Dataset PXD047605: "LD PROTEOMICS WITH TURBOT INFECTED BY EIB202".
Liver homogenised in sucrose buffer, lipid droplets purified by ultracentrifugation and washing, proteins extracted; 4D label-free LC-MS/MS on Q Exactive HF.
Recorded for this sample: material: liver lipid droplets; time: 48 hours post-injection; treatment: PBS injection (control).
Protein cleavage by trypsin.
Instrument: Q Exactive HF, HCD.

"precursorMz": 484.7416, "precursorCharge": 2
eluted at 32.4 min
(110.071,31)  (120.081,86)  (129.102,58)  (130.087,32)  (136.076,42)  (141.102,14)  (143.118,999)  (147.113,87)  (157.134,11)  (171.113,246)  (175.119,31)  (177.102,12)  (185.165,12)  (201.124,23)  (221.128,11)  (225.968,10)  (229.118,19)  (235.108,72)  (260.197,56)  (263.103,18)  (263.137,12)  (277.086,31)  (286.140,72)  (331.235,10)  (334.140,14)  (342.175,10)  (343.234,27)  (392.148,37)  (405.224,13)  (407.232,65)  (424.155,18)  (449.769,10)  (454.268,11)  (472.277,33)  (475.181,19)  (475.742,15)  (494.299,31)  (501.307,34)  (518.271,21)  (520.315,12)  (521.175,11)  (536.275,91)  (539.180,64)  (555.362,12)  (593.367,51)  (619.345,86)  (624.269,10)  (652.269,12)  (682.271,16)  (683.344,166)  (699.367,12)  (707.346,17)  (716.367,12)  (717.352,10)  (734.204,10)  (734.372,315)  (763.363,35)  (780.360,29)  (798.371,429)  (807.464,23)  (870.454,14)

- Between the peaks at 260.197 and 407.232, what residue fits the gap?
  The separation is 147.035, consistent with methionine (M) with oxidation at residue mass 147.035.

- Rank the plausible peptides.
  - GLDFEM[+15.9949]IK: near certain

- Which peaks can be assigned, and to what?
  [(120.081, "immonium F"), (129.102, "y1-H2O"), (130.087, "y1-NH3"), (143.118, "a2"), (147.113, "y1"), (171.113, "b2"), (201.124, "internal-LD-CO"), (229.118, "internal-LD"), (235.108, "internal-DF-CO"), (260.197, "y2"), (263.103, "internal-DF"), (277.086, "internal-EM[+15.9949]"), (286.140, "b3"), (342.175, "y5²⁺"), (343.234, "y3-CH4SO"), (392.148, "internal-DFE"), (407.232, "y3"), (424.155, "internal-FEM[+15.9949]"), (472.277, "y4-CH4SO"), (475.742, "p-H2O²⁺"), (536.275, "y4"), (539.180, "internal-DFEM[+15.9949]"), (619.345, "y5-CH4SO"), (683.344, "y5"), (734.372, "y6-CH4SO"), (780.360, "y6-H2O"), (798.371, "y6")]

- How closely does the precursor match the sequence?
  Computed m/z 484.7415, giving +0.2 ppm error.

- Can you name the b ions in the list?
  b2 and b3.